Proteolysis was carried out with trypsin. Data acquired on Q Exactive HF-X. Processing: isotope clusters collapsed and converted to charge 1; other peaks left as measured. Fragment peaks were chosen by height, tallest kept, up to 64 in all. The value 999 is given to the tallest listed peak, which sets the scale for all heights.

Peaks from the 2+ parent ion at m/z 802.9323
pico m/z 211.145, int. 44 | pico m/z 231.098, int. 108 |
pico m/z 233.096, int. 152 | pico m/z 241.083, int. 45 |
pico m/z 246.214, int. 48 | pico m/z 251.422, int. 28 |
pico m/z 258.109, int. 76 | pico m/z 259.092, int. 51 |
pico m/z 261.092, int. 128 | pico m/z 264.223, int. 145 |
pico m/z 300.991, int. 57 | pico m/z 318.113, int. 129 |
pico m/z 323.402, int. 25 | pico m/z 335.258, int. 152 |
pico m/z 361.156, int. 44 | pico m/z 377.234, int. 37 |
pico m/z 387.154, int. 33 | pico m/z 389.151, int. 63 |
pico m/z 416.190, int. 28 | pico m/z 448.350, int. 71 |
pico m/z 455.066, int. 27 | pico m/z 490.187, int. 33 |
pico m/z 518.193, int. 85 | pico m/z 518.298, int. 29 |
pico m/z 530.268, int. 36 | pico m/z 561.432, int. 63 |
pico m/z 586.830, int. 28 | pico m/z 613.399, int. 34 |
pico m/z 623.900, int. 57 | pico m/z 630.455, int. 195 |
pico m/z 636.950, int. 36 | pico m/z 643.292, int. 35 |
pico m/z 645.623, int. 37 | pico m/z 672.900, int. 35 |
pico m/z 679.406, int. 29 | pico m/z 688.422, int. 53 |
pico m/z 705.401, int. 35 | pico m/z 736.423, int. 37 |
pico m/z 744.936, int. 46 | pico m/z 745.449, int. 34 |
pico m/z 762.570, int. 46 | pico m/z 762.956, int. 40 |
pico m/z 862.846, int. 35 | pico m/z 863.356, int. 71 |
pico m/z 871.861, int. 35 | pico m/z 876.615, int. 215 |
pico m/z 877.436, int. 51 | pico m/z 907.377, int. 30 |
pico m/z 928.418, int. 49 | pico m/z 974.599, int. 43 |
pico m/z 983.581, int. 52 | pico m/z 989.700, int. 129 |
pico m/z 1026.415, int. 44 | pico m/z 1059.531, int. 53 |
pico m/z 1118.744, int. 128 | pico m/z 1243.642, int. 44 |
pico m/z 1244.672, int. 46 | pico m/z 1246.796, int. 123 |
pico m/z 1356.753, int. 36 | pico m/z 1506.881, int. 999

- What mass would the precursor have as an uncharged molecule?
  Neutral mass: 1603.850 Da; formula: (m/z − 1.00728) × 2.

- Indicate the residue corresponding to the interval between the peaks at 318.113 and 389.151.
  Here the gap is 71.038, a match for alanine (A) with its residue mass of 71.037.

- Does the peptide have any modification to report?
  Yes. Mods: a SILAC label on K8, phosphorylation on S9 and a SILAC label on K14.

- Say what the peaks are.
  233.096: a(2), 246.214: y(2)-H2O, 258.109: EGA internal, 261.092: b(2), 264.223: y(2), 318.113: b(3), 335.258: y(3), 361.156: a(4), 387.154: EGAE internal, 389.151: b(4), 448.350: y(4), 518.193: b(5), 530.268: b(10)-H3PO4^2+, 561.432: y(5), 586.830: b(11)-H3PO4^2+, 623.900: y(12)-H3PO4^2+, 630.455: y(6)-H3PO4, 672.900: y(12)^2+, 688.422: y(13)-H3PO4^2+, 762.570: y(7)-H3PO4, 876.615: y(8)-H3PO4, 877.436: b(8), 974.599: y(8), 989.700: y(9)-H3PO4, 1026.415: b(9)-H2O, 1059.531: b(10)-H3PO4, 1118.744: y(10)-H3PO4, 1246.796: y(12)-H3PO4, 1356.753: b(13)-H3PO4

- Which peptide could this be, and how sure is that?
  - MEGAEINK[+4.0251]S[+79.9663]LLALK[+4.0251] (confidence 99%)

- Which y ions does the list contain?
  y2, y3, y4, y5, y8 and y12.

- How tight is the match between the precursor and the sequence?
  The expected m/z is 802.9321, making the error +0.3 ppm.

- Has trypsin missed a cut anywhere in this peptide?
  None.